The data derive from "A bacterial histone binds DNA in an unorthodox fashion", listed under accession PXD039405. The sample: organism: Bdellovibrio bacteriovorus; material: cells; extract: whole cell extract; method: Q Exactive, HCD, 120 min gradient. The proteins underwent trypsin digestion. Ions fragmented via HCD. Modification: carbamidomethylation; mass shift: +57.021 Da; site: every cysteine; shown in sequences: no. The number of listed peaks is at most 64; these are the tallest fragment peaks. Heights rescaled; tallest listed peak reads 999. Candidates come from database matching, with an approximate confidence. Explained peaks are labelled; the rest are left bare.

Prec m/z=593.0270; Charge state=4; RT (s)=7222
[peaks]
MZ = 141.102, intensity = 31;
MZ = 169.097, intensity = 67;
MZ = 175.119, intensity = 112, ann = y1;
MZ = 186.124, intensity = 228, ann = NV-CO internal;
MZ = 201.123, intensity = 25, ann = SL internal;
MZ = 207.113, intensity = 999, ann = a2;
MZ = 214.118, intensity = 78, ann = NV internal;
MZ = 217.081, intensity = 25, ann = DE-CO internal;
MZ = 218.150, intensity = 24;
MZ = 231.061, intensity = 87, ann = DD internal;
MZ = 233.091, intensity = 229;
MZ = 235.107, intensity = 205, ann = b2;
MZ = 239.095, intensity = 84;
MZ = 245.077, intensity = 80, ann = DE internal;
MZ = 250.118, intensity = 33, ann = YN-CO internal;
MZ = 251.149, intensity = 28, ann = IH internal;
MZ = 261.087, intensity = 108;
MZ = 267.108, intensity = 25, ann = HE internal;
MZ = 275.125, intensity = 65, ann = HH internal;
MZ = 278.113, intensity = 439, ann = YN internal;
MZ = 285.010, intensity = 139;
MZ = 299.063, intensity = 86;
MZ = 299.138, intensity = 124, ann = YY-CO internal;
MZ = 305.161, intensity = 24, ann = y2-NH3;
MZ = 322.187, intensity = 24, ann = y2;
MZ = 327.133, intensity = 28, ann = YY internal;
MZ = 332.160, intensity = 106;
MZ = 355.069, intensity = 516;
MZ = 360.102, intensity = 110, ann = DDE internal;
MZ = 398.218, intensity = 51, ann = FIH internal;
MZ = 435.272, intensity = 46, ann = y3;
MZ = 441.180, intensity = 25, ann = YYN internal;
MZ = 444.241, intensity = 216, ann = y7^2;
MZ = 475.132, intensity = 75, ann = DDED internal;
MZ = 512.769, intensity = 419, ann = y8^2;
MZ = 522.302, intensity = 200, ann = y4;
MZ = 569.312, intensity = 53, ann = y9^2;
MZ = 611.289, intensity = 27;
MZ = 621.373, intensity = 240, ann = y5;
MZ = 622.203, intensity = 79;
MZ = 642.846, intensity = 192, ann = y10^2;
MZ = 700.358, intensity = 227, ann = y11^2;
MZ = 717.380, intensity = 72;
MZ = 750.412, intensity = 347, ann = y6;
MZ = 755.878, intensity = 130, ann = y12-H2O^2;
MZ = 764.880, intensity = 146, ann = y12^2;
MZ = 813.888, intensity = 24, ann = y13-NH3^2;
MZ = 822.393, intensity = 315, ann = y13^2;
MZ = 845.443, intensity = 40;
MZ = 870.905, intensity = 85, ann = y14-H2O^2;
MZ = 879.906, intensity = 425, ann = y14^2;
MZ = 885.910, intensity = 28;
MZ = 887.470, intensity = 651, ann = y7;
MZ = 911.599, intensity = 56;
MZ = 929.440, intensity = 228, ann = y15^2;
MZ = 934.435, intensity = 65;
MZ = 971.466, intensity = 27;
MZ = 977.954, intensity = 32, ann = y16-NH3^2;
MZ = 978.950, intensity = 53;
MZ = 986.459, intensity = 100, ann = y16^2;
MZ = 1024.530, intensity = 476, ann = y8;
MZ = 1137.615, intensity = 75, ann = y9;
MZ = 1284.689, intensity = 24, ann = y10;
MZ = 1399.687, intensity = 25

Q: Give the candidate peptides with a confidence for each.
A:
#1 AYYNVDDEDFIHHEVSLFR, firm

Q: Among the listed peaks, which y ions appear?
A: y1, y2, y3, y4, y5, y6, y7, y8, y9, y10, y11, y12, y13, y14, y15 and y16.

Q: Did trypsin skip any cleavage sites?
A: The peptide contains none.